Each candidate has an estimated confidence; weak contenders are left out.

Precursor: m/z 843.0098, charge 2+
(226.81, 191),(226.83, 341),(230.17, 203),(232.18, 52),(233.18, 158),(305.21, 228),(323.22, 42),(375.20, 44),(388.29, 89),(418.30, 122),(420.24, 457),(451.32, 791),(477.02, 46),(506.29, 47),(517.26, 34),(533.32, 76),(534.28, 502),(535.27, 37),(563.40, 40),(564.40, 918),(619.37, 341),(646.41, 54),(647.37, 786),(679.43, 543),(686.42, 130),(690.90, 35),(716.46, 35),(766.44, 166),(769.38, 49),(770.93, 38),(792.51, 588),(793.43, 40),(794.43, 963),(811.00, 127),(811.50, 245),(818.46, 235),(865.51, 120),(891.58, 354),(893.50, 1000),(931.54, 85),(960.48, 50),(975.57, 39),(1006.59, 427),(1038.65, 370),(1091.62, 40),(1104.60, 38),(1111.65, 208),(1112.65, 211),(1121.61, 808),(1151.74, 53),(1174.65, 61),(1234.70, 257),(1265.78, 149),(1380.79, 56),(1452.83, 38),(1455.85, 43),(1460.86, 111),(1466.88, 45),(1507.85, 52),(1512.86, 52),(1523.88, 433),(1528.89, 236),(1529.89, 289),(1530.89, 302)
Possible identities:
  [+304.2071]-DNIFVIDIK[+304.2071] [confident, 99%]
Mods: a TMTpro tag on the N-terminus and a TMTpro tag on K9
Molecular formula: C66[13C]14H131N13[15N]4O21
Mass error: -0.4 ppm
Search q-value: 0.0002
Protein match: General secretion pathway protein F (Bd1595, Q6MMN1)
Position in protein: 35-43
Organism: Bdellovibrio bacteriovorus
Measured neutral mass: 1684.005 Da
Order not shown by the fragments: none
Labelled peaks:
(226.81, 191) <?>,(226.83, 341) <?>,(230.17, 203) <?>,(232.18, 52) <?>,(233.18, 158) <?>,(305.21, 228) <cleaved tag>,(323.22, 42) <?>,(375.20, 44) <int NIF>,(388.29, 89) <?>,(418.30, 122) <?>,(420.24, 457) <b1>,(451.32, 791) <y1>,(477.02, 46) <?>,(506.29, 47) <a2>,(517.26, 34) <b2-NH3>,(533.32, 76) <?>,(534.28, 502) <b2>,(535.27, 37) <?>,(563.40, 40) <?>,(564.40, 918) <y2>,(619.37, 341) <a3>,(646.41, 54) <?>,(647.37, 786) <b3>,(679.43, 543) <y3>,(686.42, 130) <?>,(690.90, 35) <?>,(716.46, 35) <?>,(766.44, 166) <a4>,(769.38, 49) <?>,(770.93, 38) <?>,(792.51, 588) <y4>,(793.43, 40) <?>,(794.43, 963) <b4>,(811.00, 127) <?>,(811.50, 245) <?>,(818.46, 235) <?>,(865.51, 120) <a5>,(891.58, 354) <y5>,(893.50, 1000) <b5>,(931.54, 85) <?>,(960.48, 50) <?>,(975.57, 39) <?>,(1006.59, 427) <b6>,(1038.65, 370) <y6>,(1091.62, 40) <?>,(1104.60, 38) <?>,(1111.65, 208) <?>,(1112.65, 211) <?>,(1121.61, 808) <b7>,(1151.74, 53) <y7>,(1174.65, 61) <?>,(1234.70, 257) <b8>,(1265.78, 149) <y8>,(1380.79, 56) <?>,(1452.83, 38) <?>,(1455.85, 43) <?>,(1460.86, 111) <?>,(1466.88, 45) <?>,(1507.85, 52) <?>,(1512.86, 52) <?>,(1523.88, 433) <?>,(1528.89, 236) <?>,(1529.89, 289) <?>,(1530.89, 302) <?>
Looks chimeric with: [+304.2071]-IDIGDLQNLQPGATVPVTLTR (3+, m/z 842.48): b2 533.32, b3 646.41, y6 686.42, b5 818.46, b6 931.54, y11 1111.65

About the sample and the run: The sample was obtained from Bdellovibrio bacteriovorus HD100. Sample details: strain: HD100 and K-12 MG1655; material: cell pellet; genotype: wild type; medium: Ca/HEPES buffer. Digestion: trypsin. Note that the instrument was Orbitrap Fusion Lumos.